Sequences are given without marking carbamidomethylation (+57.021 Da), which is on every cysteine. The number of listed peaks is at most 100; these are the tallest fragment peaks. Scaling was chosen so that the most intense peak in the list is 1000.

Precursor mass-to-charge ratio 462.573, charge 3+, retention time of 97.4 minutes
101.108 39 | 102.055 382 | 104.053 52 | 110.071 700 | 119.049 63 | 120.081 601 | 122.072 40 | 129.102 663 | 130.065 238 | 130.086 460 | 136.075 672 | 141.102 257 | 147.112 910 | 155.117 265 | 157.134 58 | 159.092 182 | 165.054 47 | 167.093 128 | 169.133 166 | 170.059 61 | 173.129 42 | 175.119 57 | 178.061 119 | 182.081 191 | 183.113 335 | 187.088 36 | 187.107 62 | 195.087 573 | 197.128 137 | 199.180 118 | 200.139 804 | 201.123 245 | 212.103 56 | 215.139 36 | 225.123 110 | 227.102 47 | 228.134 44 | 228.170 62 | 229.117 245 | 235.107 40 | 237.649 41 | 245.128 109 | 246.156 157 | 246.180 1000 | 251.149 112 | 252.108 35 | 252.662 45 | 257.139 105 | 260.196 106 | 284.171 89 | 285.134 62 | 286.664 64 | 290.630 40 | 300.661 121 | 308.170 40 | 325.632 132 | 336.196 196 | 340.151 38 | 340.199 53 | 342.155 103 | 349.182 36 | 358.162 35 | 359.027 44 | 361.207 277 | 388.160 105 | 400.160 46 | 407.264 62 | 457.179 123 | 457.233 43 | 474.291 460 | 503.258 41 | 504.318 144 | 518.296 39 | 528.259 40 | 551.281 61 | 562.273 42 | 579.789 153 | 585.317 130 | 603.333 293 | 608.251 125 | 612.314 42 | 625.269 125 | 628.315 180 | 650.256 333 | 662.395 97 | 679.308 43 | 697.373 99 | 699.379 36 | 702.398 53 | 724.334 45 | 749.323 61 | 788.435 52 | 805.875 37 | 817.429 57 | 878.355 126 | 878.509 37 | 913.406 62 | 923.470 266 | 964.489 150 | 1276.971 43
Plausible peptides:
1. NIGHFDVEIDVK, probability 99%
Modified residues: none
Elemental formula: C62H96N16O20
Calculated monoisotopic mass: 1384.6987 Da
Intensity explained: 48%
Protein: Adenosylhomocysteinase (AHCY, P23526)
Protein's organism: Homo sapiens
Measured neutral mass: 1384.697 Da
Order not fixed by the main ion series: N1-I2
Peak labels: 101.108 = immonium K | 102.055 = immonium E | 110.071 = immonium H | 120.081 = immonium F | 129.102 = y1-H2O | 130.086 = y1-NH3 | 147.112 = y1 | 200.139 = a2 | 228.134 = b2 | 228.170 = y2-H2O | 237.649 = y4^2 | 246.180 = y2 | 308.170 = internal-IGH | 340.151 = internal-EID-H2O | 342.155 = internal-GHF | 358.162 = internal-EID | 361.207 = y3 | 400.160 = internal-HFD | 457.179 = internal-GHFD | 474.291 = y4 | 551.281 = y9^2 | 579.789 = y10^2 | 585.317 = y5-H2O | 603.333 = y5 | 702.398 = y6 | 817.429 = y7 | 964.489 = y8

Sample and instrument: The sample was prepared from Homo sapiens. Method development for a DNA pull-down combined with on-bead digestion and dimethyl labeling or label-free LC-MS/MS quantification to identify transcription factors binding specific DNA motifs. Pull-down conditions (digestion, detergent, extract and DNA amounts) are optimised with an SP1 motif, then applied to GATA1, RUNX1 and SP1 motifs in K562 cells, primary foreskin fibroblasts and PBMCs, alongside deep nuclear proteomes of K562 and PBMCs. Recorded for this sample: strain: K562; treatment: none (nuclear proteome); extract: nuclear extract, FASP digest; method: label-free, SAX fractionation; fraction: SAX pH 5. Spectra were acquired by HCD fragmentation.